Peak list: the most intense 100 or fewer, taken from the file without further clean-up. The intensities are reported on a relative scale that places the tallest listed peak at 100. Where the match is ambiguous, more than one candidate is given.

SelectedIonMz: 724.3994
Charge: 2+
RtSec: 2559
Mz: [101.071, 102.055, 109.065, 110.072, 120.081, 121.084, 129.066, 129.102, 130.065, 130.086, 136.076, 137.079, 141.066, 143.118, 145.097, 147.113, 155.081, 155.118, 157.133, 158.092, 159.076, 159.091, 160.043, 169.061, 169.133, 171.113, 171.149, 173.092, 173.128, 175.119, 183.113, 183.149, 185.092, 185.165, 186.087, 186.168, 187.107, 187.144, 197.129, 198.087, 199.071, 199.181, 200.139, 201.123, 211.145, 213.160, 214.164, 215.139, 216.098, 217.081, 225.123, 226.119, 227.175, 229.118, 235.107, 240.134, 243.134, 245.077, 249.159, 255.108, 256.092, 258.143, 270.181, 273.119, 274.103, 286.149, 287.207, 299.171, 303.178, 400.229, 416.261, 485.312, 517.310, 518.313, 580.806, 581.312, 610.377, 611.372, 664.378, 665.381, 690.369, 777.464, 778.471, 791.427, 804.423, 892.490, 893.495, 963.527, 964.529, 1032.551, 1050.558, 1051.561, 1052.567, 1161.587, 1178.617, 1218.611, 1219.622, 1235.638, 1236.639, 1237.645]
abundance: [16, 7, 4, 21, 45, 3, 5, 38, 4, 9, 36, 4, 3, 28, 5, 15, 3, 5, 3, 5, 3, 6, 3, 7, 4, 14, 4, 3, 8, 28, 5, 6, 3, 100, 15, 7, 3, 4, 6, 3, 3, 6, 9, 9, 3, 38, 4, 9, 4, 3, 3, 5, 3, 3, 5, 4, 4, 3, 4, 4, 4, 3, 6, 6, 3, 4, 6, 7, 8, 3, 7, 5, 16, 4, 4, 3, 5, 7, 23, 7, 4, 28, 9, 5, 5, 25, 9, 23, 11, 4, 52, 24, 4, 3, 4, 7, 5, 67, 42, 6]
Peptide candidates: {"VIGQSADLFTLQR": 0.99}
PTMs: none; Theoretical neutral mass: 1446.7831 Da; Residues the ladder does not order: V1-I2
Peak annotations: y1 +R 175.119; y2 +Q 303.178; y3 +L 416.261; y4 +T 517.310; y5 +F 664.378; y6 +L 777.464; y7 +D 892.490; y8 +A 963.527; y9 +S 1050.558; y10 +Q 1178.617; y11 +G 1235.638; b2 +VI 213.160; b3 +G 270.181; y1-NH3 158.092; y2-NH3 286.149; y10-NH3 1161.587; y10-H2O++ 580.806; y11-NH3 1218.611; a2 185.165; SA-H2O internal 141.066; IG-CO internal 143.118; SA internal 159.076; IG internal 171.113; GQ internal 186.087; TL-CO internal 187.144; TL-H2O internal 197.129; QS-H2O internal 198.087; DL-CO internal 201.123; TL internal 215.139; QS internal 216.098; DL internal 229.118; GQS-H2O internal 255.108; SAD-H2O internal 256.092; GQS internal 273.119; SAD internal 274.103; IGQ internal 299.171; Q immonium 101.071; F immonium 120.081; F immonium isotope 121.084; a2 isotope 186.168; b2 isotope 214.164; y4 isotope 518.313; y10-H2O++ isotope 581.312; y5 isotope 665.381; y6 isotope 778.471; y7 isotope 893.495; y8 isotope 964.529; y9 isotope 1051.561; y9 2nd isotope 1052.567; y11-NH3 isotope 1219.622; y11 isotope 1236.639; y11 2nd isotope 1237.645

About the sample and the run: The sample originates from Nicotiana benthamiana. Sample details: material: leaf GFP affinity capture eluate; extract: GFP-Trap pull-down, in-gel trypsin digest. The digestion used trypsin. Spectra were acquired on Q Exactive.